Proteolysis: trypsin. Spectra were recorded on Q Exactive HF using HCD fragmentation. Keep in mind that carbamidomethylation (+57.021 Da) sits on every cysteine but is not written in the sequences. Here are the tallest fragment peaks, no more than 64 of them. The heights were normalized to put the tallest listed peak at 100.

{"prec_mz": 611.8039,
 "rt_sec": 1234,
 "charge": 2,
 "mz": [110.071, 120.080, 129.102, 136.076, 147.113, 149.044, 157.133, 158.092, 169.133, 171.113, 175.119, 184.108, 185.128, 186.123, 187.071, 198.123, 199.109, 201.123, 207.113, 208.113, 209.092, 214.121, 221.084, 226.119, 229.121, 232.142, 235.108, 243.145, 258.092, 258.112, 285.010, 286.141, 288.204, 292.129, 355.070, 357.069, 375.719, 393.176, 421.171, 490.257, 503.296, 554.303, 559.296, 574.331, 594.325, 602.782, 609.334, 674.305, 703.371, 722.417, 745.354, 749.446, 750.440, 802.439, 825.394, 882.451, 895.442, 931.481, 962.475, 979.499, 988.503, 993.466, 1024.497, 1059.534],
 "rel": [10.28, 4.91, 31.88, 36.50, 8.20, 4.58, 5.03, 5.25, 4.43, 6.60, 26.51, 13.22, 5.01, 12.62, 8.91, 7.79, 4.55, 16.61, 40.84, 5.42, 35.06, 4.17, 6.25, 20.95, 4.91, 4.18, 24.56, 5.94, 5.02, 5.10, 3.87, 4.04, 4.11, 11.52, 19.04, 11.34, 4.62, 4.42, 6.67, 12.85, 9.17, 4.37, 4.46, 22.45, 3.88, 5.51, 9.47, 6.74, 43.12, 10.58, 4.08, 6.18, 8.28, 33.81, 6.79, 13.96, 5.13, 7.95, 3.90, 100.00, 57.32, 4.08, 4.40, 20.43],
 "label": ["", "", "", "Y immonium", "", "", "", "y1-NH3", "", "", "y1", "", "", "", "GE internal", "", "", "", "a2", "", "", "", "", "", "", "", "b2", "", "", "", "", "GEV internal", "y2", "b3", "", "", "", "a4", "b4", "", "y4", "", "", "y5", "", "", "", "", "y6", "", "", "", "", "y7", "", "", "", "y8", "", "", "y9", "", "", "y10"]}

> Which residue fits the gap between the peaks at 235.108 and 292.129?
The gap comes to 57.021. The residue that fits is glycine (G), residue mass 57.021.

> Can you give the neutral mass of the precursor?
Using (m/z − 1.00728) × 2, the mass is 1221.593 Da.

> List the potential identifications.
YAGEVEASQLR 99%